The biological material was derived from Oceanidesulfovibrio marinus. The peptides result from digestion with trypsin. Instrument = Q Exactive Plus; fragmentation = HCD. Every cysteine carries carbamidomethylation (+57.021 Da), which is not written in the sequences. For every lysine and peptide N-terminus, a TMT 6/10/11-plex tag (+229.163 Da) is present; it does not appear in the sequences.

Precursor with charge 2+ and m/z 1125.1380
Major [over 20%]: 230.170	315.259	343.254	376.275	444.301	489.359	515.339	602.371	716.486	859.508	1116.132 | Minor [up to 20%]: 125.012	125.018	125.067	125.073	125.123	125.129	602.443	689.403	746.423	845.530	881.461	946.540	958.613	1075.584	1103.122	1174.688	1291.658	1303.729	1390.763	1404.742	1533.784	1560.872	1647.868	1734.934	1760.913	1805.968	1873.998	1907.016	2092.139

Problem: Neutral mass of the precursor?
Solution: Evaluating 2 × (m/z − 1.00728) gives 2248.261 Da.

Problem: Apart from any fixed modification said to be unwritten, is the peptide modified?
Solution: Nope.

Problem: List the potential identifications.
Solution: ITASSGLSESEIENLIK (prob. 99%)

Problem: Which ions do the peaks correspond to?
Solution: 376.28 (y1); 230.17 (tag ion); 343.25 (b1); 1116.13 (precursor-H2O++); 489.36 (y2); 515.34 (b3); 859.51 (b7); 444.30 (b2); 315.26 (a1); 602.37 (b4); 716.49 (y4); 845.53 (y5); 1390.76 (y10); 689.40 (b5); 1174.69 (y8); 602.44 (y3); 746.42 (b6); 1075.58 (b9); 1907.02 (y16); 1874.00 (b16); 1291.66 (b11); 958.61 (y6); 1734.93 (y14); 1533.78 (b13); 1760.91 (b15); 946.54 (b8); 1560.87 (y12); 1404.74 (b12); 1805.97 (y15); 1303.73 (y9)